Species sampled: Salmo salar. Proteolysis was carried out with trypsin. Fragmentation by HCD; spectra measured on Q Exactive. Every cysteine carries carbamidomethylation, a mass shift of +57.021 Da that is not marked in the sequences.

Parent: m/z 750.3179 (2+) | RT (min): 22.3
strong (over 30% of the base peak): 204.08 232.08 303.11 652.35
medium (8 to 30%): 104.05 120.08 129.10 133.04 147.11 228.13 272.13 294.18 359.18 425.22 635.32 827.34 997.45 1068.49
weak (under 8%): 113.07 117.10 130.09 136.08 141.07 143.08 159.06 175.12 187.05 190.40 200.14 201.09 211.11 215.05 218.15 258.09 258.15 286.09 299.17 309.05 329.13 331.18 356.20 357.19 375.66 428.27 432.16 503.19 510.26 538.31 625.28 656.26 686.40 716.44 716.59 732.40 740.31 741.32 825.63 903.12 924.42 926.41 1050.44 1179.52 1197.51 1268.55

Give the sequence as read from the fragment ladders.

Precursor record: m/z 750.3179 | charge 2+ | neutral mass 1498.621 Da.

y ladder from the C-terminus, baseline water + proton = 19.018:
y1 147.11: +128.09 = K
y? 510.26: +363.15 = a gap (residues unknown)
y? 625.28: +115.02 = D
y? 740.31: +115.03 = D
y? 827.34: +87.03 = S
y? 926.41: +99.07 = V
y? 997.45: +71.04 = A
y? 1068.49: +71.04 = A
y? 1197.51: +129.02 = E
y? 1268.55: +71.04 = A
Between the last y ion and the whole peptide (MH+): 231.08 = a gap consistent with A + C(+57.02)

Start at 1.007 (a proton) and follow the b series from the N-terminus:
b2 232.08: +231.07 = a gap consistent with A + C(+57.02)
b3 303.11: +71.03 = A
b4 432.16: +129.05 = E
b5 503.19: +71.03 = A

Reading, N- to C-terminus: [231.07 Da]AEAAVSDD[363.15 Da]K (unresolved stretches are given as masses).

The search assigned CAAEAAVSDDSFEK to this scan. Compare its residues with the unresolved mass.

C[Carbamidomethyl]A weighs 231.068, for the gap of 231.07.
SFE weighs 363.143, for the gap of 363.15.
Whole peptide: calculated 1498.625 Da, measured 1498.621.

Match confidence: 99%
Identified fragments: 303.11 b3 | 232.08 b2 | 204.08 a2 | 827.34 y7 | 997.45 y9 | 1068.49 y10 | 147.11 y1 | 129.10 y1-18 | 272.13 int. AAE | 133.04 a1 | 120.08 immonium F | 432.16 b4 | 625.28 y5 | 926.41 y8 | 201.09 int. AE | 510.26 y4 | 1268.55 y12 | 143.08 int. AA | 130.09 y1-17 | 258.15 y2-18 | 503.19 b5 | 1197.51 y11 | 741.32 prec-18^2+ | 1179.52 y11-18 | 740.31 y6